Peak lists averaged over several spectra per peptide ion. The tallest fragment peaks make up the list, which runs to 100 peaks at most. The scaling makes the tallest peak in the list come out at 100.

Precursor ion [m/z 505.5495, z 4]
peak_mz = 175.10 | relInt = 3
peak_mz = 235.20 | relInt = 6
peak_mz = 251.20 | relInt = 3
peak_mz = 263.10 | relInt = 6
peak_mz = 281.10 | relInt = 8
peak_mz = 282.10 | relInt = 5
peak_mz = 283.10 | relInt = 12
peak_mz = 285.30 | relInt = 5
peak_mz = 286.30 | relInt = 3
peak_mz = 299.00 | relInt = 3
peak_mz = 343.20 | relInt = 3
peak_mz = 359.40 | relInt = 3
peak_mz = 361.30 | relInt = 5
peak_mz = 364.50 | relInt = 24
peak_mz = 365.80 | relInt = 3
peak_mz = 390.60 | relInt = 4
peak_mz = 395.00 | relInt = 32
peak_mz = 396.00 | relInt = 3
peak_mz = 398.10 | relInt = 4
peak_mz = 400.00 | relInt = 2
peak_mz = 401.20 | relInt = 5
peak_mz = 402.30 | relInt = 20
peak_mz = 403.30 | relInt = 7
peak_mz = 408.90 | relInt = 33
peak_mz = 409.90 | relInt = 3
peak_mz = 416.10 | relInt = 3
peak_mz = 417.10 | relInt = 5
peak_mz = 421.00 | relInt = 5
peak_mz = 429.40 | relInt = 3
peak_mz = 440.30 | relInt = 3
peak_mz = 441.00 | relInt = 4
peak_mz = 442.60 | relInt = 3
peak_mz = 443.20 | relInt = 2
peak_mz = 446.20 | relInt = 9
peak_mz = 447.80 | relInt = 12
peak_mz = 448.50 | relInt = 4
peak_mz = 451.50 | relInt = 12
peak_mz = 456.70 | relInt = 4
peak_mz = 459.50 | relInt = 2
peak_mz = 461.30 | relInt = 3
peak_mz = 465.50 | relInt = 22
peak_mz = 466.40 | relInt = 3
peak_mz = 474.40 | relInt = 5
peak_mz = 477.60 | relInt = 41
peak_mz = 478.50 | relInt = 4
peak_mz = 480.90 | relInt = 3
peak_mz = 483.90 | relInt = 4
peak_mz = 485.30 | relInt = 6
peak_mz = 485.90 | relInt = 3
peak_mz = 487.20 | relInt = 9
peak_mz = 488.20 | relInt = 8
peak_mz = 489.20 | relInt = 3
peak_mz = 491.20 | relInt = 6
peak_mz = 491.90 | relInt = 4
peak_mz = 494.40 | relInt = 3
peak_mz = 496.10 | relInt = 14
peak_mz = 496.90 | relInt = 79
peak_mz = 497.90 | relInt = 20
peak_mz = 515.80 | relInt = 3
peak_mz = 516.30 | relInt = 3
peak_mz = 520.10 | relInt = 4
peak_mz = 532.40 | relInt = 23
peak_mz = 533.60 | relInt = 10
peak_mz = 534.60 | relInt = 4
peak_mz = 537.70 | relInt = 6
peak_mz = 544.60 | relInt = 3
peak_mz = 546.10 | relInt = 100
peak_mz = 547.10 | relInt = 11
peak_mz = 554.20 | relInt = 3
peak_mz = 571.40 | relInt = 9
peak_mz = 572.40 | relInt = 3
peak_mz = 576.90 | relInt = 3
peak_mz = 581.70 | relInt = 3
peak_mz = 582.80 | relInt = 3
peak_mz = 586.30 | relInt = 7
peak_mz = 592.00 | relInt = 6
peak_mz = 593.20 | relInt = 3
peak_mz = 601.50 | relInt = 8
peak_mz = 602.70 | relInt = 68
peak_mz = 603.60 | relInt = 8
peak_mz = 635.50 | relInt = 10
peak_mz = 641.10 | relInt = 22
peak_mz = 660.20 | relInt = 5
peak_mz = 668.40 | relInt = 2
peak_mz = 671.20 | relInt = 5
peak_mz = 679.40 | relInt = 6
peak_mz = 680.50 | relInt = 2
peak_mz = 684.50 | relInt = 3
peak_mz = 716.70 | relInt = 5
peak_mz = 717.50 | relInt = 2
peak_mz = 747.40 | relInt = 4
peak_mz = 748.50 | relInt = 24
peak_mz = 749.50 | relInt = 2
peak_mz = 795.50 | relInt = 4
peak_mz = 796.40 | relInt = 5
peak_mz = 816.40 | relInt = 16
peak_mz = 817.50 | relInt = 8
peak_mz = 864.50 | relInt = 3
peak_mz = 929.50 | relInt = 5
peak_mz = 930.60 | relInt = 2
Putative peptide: VFREFHLHLRLPISVR - almost certain
Modified residues: none
Elemental formula: C95H151N29O20
Explained intensity: 56%
Cleavages seen: 11 of 15
Protein match: Complement C4 (C4, P08649)
Protein positions: 826-841
Organism: Rattus norvegicus
Peak annotations: 175.10: y1; 361.30: y3; 364.50: y9^3; 402.30: y10^3; 408.90: b6^2; 446.20: b10^3; 447.80: y11^3; 465.50: b7^2; 474.40: y4; 477.60: y8^2; 496.90: y12^3; 532.40: b4; 533.60: b4 13C; 546.10: y9^2; 571.40: y5; 572.40: y5 13C; 602.70: y10^2; 641.10: y15^3; 679.40: b5; 680.50: b5 13C; 684.50: y6; 816.40: b6; 817.50: b6 13C; 929.50: b7; 930.60: b7 13C

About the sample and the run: The sample under study is from Rattus norvegicus. Fragmentation used: CID. The fragment scans are low resolution (about ±0.5 m/z).